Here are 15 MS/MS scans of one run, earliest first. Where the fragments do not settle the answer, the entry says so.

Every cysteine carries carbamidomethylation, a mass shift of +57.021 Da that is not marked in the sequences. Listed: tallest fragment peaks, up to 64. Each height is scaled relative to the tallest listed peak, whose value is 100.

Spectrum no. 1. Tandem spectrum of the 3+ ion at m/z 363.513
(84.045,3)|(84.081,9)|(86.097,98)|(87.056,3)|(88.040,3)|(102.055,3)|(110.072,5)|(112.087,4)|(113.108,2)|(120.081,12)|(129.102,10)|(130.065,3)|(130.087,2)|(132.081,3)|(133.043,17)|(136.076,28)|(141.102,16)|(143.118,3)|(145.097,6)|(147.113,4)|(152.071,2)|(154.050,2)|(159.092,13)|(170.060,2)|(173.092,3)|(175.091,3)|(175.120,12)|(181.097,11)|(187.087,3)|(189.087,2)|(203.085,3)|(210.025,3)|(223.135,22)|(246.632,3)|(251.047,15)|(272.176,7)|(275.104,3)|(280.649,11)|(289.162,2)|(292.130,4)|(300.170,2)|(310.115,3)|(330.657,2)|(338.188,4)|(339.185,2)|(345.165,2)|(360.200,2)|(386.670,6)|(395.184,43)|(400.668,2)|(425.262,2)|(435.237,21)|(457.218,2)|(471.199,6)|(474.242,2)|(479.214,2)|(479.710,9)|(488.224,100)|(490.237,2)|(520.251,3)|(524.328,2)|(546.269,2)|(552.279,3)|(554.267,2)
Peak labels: 175.120 [y1 +R], 223.135 [y3 2+ +NR], 280.649 [y4 2+ +D], 395.184 [y6 2+ +ND], 488.224 [y7 2+ +W], 300.170 [b2 +IW], 386.670 [y6-NH3 2+], 479.214 [y7-H2O 2+], 479.710 [y7-NH3 2+], 272.176 [a2], 86.097 [imm L/I], 87.056 [imm N], 88.040 [imm D], 112.087 [imm R-NH3], 159.092 [imm W]
Putative peptide: IWNDDNRR
Chance of being right: 40%
Competing matches: none of these (60%)

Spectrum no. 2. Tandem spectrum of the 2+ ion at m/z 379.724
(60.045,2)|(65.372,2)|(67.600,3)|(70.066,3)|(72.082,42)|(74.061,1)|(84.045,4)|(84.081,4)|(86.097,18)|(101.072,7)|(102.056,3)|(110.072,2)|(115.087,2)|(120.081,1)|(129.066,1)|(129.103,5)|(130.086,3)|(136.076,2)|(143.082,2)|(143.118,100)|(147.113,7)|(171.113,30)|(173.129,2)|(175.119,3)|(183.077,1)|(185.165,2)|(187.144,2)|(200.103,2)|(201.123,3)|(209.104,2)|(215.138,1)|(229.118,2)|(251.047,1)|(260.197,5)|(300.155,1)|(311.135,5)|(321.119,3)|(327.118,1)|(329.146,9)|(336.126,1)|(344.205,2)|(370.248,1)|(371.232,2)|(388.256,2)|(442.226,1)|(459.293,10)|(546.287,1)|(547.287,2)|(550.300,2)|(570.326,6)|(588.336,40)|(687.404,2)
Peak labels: 147.113 [y1 +K], 260.197 [y2 +I], 388.256 [y3 +Q], 459.293 [y4 +A], 588.336 [y5 +E], 687.404 [y6 +V], 344.205 [y6 2+], 171.113 [b2 +AV], 300.155 [b3 +E], 129.103 [y1-H2O], 130.086 [y1-NH3], 370.248 [y3-H2O], 371.232 [y3-NH3], 570.326 [y5-H2O], 143.118 [a2], 200.103 [AQ internal], 201.123 [VE-CO internal], 229.118 [VE internal], 311.135 [EAQ-H2O internal], 329.146 [EAQ internal], 72.082 [imm V], 84.045 [imm E-H2O], 84.081 [imm K-NH3], 86.097 [imm L/I], 101.072 [imm Q], 102.056 [imm E]
Putative peptide: AVEAQIK
Chance of being right: 95%
Molecular formula: C33H59N9O11; Theoretical neutral mass: 757.4334 Da; Taxon: Pristionchus pacificus

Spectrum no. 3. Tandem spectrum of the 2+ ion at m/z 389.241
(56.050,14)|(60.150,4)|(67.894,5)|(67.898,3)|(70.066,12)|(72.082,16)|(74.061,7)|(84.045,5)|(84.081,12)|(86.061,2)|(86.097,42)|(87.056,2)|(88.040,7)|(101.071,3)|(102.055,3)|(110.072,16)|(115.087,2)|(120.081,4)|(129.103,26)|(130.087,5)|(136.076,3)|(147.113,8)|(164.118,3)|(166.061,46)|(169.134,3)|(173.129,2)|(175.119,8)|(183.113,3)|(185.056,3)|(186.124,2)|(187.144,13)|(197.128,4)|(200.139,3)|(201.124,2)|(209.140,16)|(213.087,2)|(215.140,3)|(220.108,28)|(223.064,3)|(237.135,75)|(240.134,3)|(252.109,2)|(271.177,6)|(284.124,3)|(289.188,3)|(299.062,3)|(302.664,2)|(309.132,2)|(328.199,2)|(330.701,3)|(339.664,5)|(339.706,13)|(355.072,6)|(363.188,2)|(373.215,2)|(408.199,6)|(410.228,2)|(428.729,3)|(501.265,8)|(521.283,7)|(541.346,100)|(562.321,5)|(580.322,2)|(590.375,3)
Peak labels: nothing assigned
Putative peptide: unknown
Part of the spectrum fits: NHGVIM[+15.9949]PDAAK, charge 3, m/z 390.20; its peaks: 147.113 [y1], 252.109 [b2], 289.188 [y3], 309.132 [b3], 408.199 [b4], 501.265 [y5], 521.283 [b5]

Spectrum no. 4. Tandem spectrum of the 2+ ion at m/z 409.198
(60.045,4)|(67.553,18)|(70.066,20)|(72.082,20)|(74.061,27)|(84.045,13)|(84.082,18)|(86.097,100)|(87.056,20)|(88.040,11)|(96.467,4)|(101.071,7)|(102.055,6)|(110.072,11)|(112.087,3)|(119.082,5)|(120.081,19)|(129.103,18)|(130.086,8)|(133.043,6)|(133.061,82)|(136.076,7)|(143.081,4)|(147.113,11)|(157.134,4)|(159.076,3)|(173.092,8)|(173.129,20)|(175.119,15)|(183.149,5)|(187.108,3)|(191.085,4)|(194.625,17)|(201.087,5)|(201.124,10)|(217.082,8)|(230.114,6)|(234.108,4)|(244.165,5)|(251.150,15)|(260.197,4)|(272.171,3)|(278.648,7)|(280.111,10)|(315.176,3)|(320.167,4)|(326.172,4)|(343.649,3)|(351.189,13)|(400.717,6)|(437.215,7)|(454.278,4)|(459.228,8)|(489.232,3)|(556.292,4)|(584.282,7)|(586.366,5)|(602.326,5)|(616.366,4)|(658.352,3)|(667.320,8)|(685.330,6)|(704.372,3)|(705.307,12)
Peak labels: 133.061 [y1 +N], 234.108 [y2 +T], 251.150 [b2 +LH], 437.215 [b4 +GE], 584.282 [b5 +F], 685.330 [b6 +T], 217.082 [y2-NH3], 343.649 [y6-H2O 2+], 667.320 [b6-H2O], 556.292 [a5], 74.061 [imm T], 84.045 [imm E-H2O], 86.097 [imm L/I], 87.056 [imm N], 102.055 [imm E], 110.072 [imm H], 120.081 [imm F]
Putative peptide: LHGEFTN
Chance of being right: 55%
Competing matches: none of these (45%)

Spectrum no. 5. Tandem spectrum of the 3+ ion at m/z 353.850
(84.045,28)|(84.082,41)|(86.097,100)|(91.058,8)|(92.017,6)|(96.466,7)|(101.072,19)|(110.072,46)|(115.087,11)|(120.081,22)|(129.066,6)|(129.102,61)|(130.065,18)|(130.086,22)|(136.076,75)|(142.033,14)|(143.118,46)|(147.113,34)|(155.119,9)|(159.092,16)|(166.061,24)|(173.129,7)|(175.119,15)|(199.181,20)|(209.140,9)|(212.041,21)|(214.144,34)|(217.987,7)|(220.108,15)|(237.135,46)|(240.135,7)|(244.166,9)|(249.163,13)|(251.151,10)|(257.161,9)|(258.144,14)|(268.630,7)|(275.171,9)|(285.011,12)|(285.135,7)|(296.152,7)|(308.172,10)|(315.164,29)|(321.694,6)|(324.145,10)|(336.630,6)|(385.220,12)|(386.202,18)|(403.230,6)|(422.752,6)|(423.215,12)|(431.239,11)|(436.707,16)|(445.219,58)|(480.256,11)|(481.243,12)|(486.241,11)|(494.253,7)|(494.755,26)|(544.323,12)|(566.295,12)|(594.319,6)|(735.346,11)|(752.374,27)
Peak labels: nothing assigned
Putative peptide: unknown

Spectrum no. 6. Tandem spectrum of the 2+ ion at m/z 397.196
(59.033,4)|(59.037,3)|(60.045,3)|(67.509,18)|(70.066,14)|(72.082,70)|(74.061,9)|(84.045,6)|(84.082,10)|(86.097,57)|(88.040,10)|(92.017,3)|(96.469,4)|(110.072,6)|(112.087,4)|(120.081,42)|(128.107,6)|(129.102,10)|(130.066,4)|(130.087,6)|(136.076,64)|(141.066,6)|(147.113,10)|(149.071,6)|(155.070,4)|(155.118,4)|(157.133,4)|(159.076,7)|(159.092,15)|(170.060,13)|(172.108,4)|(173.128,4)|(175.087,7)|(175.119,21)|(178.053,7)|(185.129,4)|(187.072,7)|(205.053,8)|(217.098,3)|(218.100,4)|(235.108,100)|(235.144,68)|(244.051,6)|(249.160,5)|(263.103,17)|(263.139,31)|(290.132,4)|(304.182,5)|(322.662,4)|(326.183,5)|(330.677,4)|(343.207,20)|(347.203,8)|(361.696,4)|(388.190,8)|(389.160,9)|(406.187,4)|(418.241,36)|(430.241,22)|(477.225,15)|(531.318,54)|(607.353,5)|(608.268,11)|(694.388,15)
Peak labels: 175.119 [y1 +R], 343.207 [y3 +PA], 430.241 [y4 +S], 263.103 [b2 +DF], 326.183 [y3-NH3], 330.677 [y6-H2O 2+], 88.040 [a1], 235.108 [a2], 388.190 [precursor-H2O 2+], 60.045 [imm S], 70.066 [imm P], 74.061 [imm T], 112.087 [imm R-NH3], 120.081 [imm F]
Putative peptide: DFTSPAR
Chance of being right: 40%
Competing matches: none of these (60%)

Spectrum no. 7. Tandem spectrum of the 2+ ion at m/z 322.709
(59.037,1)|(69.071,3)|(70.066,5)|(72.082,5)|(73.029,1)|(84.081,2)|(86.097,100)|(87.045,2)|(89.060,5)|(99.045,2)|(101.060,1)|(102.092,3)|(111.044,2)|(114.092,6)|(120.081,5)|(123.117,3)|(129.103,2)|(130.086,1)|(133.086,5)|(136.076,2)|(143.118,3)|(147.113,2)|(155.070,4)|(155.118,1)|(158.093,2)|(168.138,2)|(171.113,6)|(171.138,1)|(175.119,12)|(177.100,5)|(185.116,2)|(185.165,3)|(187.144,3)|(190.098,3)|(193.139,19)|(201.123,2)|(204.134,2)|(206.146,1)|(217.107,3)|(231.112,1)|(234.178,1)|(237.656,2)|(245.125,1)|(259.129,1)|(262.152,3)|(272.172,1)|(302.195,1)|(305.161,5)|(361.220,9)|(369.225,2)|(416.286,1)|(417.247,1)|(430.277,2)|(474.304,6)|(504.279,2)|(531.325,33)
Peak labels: 147.113 [y1 +K], 204.134 [y2 +G], 474.304 [y5 +AKA], 237.656 [y5 2+], 531.325 [y6 +G], 171.113 [b2 +LG], 129.103 [y1-H2O], 130.086 [y1-NH3], 143.118 [a2], 84.081 [imm K-NH3], 86.097 [imm L/I]
Putative peptide: LGAKAGK
Chance of being right: 25%
Competing matches: none of these (75%)

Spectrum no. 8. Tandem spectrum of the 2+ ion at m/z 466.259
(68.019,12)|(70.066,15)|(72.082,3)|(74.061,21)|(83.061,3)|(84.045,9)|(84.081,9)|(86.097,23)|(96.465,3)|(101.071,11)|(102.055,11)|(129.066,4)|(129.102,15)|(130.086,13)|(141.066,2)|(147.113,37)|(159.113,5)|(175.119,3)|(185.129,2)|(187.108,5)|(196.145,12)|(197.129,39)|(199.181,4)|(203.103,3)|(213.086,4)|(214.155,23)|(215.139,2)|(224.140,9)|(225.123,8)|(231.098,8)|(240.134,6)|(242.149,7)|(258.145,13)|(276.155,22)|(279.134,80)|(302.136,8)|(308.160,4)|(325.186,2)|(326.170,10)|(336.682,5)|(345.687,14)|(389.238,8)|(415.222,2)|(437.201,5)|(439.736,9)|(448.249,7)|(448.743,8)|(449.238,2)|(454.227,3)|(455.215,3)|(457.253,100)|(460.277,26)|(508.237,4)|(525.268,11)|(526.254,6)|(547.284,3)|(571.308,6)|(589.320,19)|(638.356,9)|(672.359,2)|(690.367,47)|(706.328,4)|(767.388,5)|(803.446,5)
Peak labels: 147.113 [y1 +K], 276.155 [y2 +E], 389.238 [y3 +I], 460.277 [y4 +A], 589.320 [y5 +E], 690.367 [y6 +T], 345.687 [y6 2+], 803.446 [y7 +L], 242.149 [b2 +QL], 129.102 [y1-H2O], 130.086 [y1-NH3], 258.145 [y2-H2O], 571.308 [y5-H2O], 672.359 [y6-H2O], 336.682 [y6-H2O 2+], 224.140 [b2-H2O], 225.123 [b2-NH3], 325.186 [b3-H2O], 326.170 [b3-NH3], 454.227 [b4-H2O], 455.215 [b4-NH3], 525.268 [b5-H2O], 526.254 [b5-NH3], 638.356 [b6-H2O], 767.388 [b7-H2O], 101.071 [a1], 214.155 [a2], 457.253 [precursor-H2O 2+], 185.129 [AI internal], 197.129 [LT-H2O internal], 203.103 [TE-CO internal], 213.086 [TE-H2O internal], 215.139 [LT internal], 231.098 [TE internal], 302.136 [TEA internal], 74.061 [imm T], 84.045 [imm E-H2O], 84.081 [imm K-NH3], 86.097 [imm L/I], 102.055 [imm E]
Putative peptide: QLTEAIEK
Chance of being right: 99%
Molecular formula: C40H70N10O15; Theoretical neutral mass: 930.5022 Da; Taxon: Pristionchus pacificus

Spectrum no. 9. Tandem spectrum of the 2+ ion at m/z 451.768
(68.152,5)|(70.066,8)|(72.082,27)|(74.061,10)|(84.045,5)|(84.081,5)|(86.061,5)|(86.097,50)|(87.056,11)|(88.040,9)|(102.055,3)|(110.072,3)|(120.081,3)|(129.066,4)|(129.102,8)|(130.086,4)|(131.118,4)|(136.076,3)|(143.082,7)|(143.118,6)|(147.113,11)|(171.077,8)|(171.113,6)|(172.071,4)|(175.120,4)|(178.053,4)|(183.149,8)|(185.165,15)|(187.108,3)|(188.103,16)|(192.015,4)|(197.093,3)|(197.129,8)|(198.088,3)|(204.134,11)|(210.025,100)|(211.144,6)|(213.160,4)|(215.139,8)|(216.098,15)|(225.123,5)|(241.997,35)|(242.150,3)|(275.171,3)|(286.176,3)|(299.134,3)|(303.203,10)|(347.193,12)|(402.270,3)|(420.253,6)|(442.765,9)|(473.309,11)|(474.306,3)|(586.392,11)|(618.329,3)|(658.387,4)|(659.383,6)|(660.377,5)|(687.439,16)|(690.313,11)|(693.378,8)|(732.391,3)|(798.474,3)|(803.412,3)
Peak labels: 147.113 [y1 +K], 204.134 [y2 +G], 303.203 [y3 +V], 402.270 [y4 +V], 473.309 [y5 +A], 586.392 [y6 +I], 687.439 [y7 +T], 216.098 [b2 +NT], 129.102 [y1-H2O], 130.086 [y1-NH3], 187.108 [y2-NH3], 286.176 [y3-NH3], 198.088 [b2-H2O], 299.134 [b3-H2O], 87.056 [a1], 188.103 [a2], 442.765 [precursor-H2O 2+], 72.082 [imm V], 74.061 [imm T], 84.081 [imm K-NH3], 86.097 [imm L/I]
Putative peptide: NTTIAVVGK
Chance of being right: 98%
Molecular formula: C39H71N11O13; Theoretical neutral mass: 901.5233 Da; Taxon: Pristionchus pacificus

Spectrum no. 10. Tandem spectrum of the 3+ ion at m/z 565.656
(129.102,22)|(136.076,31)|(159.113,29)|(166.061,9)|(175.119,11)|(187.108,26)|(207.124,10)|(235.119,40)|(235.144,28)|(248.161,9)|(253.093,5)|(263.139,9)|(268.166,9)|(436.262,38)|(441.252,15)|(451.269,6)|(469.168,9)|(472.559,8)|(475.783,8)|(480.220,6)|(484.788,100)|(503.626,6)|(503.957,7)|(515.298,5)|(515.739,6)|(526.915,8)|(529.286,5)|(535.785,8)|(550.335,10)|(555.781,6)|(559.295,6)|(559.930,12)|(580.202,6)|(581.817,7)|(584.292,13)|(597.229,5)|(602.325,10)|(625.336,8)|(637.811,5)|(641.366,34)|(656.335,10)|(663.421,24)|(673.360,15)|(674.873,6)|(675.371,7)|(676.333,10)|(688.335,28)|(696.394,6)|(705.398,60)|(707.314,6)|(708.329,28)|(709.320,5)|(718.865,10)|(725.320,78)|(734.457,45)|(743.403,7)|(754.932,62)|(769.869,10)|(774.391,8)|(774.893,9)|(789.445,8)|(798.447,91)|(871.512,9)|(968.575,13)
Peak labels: 248.161 [y2 +TK], 743.403 [y7], 705.398 [y13 2+], 754.932 [y14 2+ +V], 503.626 [y14 3+], 798.447 [y15 2+ +S], 187.108 [b2 +VS], 674.873 [b13 2+], 129.102 [y1-H2O], 696.394 [y13-H2O 2+], 789.445 [y15-H2O 2+], 268.166 [b3-H2O], 159.113 [a2], 503.957 [y14 3+ 13C], 675.371 [b13 2+ 13C]
Putative peptide: VSVQARPTLASTHVTK
Chance of being right: 90%
Molecular formula: C73H127N23O23; Theoretical neutral mass: 1693.9475 Da
Another precursor seems to contribute: KQSEHDPHALVYIR, charge 3, m/z 564.97; its peaks: 175.119 [y1], 451.269 [y3], 550.335 [y4], 663.421 [y5], 725.320 [b6], 734.457 [y6], 871.512 [y7], 968.575 [y8]

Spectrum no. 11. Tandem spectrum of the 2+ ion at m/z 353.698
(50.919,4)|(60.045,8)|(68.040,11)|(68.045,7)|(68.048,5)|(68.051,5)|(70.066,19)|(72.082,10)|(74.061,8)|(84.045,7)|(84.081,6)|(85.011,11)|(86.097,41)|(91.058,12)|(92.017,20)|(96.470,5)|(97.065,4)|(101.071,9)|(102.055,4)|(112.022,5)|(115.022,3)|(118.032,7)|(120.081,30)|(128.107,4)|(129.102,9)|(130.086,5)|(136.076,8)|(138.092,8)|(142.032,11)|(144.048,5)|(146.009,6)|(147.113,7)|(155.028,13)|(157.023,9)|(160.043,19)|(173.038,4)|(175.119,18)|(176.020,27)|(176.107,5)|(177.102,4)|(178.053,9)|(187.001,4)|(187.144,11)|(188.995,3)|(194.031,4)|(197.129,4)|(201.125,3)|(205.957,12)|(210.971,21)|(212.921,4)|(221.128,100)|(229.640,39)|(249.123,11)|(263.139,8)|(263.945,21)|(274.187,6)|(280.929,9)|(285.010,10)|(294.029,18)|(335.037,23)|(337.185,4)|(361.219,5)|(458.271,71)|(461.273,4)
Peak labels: nothing assigned
Putative peptide: no peptide assigned

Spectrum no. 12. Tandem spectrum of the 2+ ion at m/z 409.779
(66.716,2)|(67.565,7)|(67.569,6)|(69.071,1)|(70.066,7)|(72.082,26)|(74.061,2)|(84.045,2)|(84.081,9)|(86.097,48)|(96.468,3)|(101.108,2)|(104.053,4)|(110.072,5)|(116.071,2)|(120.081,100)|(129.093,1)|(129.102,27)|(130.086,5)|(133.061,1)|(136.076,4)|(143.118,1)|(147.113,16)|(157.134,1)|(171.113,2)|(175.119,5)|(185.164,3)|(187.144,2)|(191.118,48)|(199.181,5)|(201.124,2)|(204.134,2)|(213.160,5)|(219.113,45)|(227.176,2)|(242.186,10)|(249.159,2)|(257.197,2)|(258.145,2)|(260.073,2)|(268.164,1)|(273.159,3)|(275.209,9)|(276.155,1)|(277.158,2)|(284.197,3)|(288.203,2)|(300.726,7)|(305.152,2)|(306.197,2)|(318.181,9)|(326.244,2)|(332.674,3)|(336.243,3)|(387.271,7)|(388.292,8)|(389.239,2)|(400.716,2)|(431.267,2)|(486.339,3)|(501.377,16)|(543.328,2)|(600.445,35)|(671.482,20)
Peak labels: 147.113 [y1 +K], 275.209 [y2 +K], 388.292 [y3 +L], 501.377 [y4 +L], 600.445 [y5 +V], 300.726 [y5 2+], 671.482 [y6 +A], 336.243 [y6 2+], 219.113 [b2 +FA], 318.181 [b3 +V], 431.267 [b4 +L], 129.102 [y1-H2O], 130.086 [y1-NH3], 257.197 [y2-H2O], 191.118 [a2], 143.118 [AV-CO internal], 171.113 [AV internal], 185.164 [VL-CO internal], 199.181 [LL-CO internal], 213.160 [VL internal], 227.176 [LL internal], 242.186 [LK internal], 284.197 [AVL internal], 326.244 [VLL internal], 72.082 [imm V], 84.081 [imm K-NH3], 86.097 [imm L/I], 101.108 [imm K], 120.081 [imm F]
Putative peptide: FAVLLKK
Chance of being right: 95%
Molecular formula: C41H71N9O8; Theoretical neutral mass: 817.5426 Da

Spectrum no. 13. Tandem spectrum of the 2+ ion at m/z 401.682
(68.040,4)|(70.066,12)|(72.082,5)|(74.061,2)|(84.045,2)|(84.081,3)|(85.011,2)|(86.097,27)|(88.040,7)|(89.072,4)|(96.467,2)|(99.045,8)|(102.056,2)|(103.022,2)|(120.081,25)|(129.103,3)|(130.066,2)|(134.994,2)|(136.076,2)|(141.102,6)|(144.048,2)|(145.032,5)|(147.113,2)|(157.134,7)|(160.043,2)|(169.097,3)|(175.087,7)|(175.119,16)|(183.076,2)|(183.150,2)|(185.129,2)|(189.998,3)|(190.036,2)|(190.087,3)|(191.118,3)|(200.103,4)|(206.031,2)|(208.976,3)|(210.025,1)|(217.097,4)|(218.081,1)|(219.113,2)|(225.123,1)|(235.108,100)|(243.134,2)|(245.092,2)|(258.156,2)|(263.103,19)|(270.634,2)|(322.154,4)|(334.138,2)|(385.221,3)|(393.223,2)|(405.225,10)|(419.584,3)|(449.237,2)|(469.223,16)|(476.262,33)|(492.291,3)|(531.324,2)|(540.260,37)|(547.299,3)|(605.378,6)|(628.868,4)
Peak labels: nothing assigned
Putative peptide: no confident match

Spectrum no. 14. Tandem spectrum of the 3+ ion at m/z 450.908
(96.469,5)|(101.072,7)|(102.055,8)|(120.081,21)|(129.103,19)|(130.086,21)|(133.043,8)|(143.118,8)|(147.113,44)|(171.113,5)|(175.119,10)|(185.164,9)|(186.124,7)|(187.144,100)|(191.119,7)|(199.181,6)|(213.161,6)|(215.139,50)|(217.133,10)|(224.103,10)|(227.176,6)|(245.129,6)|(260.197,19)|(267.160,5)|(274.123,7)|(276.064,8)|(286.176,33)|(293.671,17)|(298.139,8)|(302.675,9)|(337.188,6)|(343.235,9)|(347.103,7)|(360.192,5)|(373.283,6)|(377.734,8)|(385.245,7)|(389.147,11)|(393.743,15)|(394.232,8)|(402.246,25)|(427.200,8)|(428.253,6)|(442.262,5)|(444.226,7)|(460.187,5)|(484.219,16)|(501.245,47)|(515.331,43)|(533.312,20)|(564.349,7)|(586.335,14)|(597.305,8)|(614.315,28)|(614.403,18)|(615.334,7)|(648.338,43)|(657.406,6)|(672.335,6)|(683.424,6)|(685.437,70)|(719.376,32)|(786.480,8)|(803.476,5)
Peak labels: nothing assigned
Putative peptide: unassigned

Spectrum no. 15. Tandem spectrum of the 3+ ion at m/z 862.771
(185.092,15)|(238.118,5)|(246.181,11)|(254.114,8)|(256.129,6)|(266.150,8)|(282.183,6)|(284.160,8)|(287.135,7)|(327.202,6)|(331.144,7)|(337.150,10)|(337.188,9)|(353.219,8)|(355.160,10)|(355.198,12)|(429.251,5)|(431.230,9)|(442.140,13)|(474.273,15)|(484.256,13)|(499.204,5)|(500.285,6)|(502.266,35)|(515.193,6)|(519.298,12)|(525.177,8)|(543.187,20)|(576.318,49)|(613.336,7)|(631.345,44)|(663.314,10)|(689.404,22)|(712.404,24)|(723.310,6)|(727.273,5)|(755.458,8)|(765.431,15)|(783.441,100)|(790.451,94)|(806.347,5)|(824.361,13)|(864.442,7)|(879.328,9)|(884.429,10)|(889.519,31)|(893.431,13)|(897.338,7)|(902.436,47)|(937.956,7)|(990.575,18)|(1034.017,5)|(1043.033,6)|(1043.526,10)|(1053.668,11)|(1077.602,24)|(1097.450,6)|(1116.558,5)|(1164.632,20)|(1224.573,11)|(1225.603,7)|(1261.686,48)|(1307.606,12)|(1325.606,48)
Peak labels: nothing assigned
Putative peptide: no reliable match

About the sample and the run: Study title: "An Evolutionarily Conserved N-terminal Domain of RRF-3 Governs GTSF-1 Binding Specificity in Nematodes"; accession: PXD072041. Species in the dataset: Caenorhabditis briggsae and Pristionchus pacificus. Sample details: material: whole animals (gravid adults); genotype: wild type; treatment: IgG control (rabbit IgG); time: adult; extract: immunoprecipitation. Proteins were proteolysed with trypsin. Note that the data were acquired on Q Exactive Plus with HCD fragmentation.